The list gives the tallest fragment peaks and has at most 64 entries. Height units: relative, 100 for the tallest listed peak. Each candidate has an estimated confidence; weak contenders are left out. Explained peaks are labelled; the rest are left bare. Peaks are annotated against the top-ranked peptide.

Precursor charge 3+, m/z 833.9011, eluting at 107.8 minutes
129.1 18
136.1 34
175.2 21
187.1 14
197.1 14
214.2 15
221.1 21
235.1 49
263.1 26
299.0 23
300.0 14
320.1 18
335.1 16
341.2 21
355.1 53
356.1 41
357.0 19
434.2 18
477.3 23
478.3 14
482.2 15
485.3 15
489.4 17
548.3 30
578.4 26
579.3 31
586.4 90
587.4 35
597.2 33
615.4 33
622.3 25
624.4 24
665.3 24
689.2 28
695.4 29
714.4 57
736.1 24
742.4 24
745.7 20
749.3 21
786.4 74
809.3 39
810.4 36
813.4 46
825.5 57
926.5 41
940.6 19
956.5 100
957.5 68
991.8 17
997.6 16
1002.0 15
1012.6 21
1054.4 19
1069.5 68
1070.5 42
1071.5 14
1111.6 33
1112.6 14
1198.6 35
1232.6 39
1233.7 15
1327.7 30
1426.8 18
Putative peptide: none found
Observed mass: 2498.681 Da

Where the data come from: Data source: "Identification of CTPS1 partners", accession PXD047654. Species: Homo sapiens. The sample: strain: HEK293T; material: cells; extract: GFP-Trap immunoprecipitate, on-bead tryptic digest. The protein sample was treated with trypsin for digestion. MS instrument: Orbitrap Fusion | fragmentation: HCD. The fragment scans are low resolution (about ±0.5 m/z).